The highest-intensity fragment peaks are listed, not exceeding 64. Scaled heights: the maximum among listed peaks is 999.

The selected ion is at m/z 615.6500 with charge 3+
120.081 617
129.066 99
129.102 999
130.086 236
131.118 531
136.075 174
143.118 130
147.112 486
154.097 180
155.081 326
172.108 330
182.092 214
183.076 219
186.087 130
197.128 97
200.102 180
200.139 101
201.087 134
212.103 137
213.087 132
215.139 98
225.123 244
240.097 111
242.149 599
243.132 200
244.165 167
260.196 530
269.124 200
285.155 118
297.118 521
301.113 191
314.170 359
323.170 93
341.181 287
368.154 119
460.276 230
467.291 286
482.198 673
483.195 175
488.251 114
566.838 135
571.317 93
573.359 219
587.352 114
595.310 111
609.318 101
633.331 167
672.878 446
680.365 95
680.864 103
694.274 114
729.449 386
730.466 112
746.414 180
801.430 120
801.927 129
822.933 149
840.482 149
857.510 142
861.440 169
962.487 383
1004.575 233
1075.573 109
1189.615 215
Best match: QAGGADPDKFQGVIAELK selected as M+1 (0.70); Q[+0.9840]AGGADPDKFQGVIAELK (0.15)
Either deamidation, or the instrument picked a heavier isotope.
Source protein: Collagen alpha-1(XVIII) chain (COL18A1, P39060) | Protein's organism: Homo sapiens | Precursor neutral mass: 1843.928 Da (M+1 peak)
What each peak is (top candidate): 120.08 Imm-F, 129.07 int(AG), 129.10 y1-H2O, 130.09 y1-NH3, 147.11 y1, 172.11 a2, 182.09 b2-H2O, 183.08 b2-NH3, 186.09 int(QG), 200.10 b2, 201.09 int(AE), 213.09 int(DP), 215.14 int(EL-CO), 225.12 int(EL-H2O), 240.10 b3-NH3, 243.13 int(EL), 260.20 y2, 285.16 int(QGV), 297.12 b4-NH3, 301.11 int(GGAD), 314.17 int(IAE), 341.18 int(PDK), 368.15 b5-NH3, 460.28 y4, 482.20 b6-H2O, 488.25 int(PDKF), 566.84 y10^2, 573.36 y5, 609.32 p-H2O^3, 672.88 y12^2, 694.27 b8-H2O, 729.45 y7, 822.93 y16^2, 840.48 y8-NH3, 857.51 y8, 1004.58 y9

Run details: Species: Homo sapiens. Sample conditions: material: urine; clinical group: healthy; extract: protein fraction (ultrafiltration retentate, digested); fraction: fraction 6; method: LC-MS/MS, Q Exactive. Fragmentation method: HCD.